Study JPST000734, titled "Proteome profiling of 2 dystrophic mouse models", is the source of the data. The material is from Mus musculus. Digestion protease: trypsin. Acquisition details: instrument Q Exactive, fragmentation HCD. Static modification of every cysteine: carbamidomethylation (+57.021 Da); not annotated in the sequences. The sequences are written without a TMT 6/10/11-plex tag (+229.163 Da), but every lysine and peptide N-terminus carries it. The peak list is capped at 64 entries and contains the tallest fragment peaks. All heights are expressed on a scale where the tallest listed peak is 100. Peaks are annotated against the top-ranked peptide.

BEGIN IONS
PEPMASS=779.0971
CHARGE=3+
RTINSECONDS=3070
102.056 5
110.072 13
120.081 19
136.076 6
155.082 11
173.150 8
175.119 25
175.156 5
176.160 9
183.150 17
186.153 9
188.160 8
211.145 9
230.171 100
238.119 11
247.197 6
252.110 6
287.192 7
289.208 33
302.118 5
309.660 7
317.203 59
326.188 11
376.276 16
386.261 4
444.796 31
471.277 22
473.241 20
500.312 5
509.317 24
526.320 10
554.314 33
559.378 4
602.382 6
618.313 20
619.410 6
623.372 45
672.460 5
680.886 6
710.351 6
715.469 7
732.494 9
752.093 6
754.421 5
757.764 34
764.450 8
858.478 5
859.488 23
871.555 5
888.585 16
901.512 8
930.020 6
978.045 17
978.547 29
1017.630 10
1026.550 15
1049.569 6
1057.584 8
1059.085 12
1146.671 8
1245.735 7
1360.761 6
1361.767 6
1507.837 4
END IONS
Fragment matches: 175.119: y1 +R, 619.410: y3 +SK, 732.494: y4 +L, 888.585: y6 +GV, 444.796: y6 2+, 1017.630: y7 +E, 509.317: y7 2+, 1146.671: y8 +E, 1245.735: y9 +V, 623.372: y9 2+, 1360.761: y10 +D, 680.886: y10 2+, 1507.837: y11 +F, 754.421: y11 2+, 859.488: y13 2+ +PL, 317.203: b1 +S, 471.277: b3 +PG, 618.313: b4 +M(ox), 602.382: y3-NH3, 715.469: y4-NH3, 871.555: y6-NH3, 500.312: y7-H2O 2+, 554.314: b4-CH4SO, 764.450: b6-CH4SO, 1026.550: b8-CH4SO, 289.208: a1, 386.261: a2, 757.764: p-CH4SO 3+, 155.082: internal PG, 183.150: internal PL-CO, 211.145: internal PL, 302.118: internal PGM(ox), 473.241: internal PLFD, 102.056: immonium E, 120.081: immonium F, 230.171: intact tag, 1361.767: y10 M+1
Candidate: SPGM(ox)PLFDVEEGVLSKR
Confidence: secure, 99%
Modified residues: oxidation on M4 | Elemental formula: C98[13C]8H173N23[15N]2O31S | Calculated monoisotopic mass: 2334.2659 Da | Error: +1.5 ppm | Share of listed intensity explained: 73% | Bonds covered: 12 of 16 | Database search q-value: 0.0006 | Protein: Cardiomyopathy-associated protein 5 (Cmya5, Q70KF4) | Protein positions: 2830-2846 | Protein's organism: Mus musculus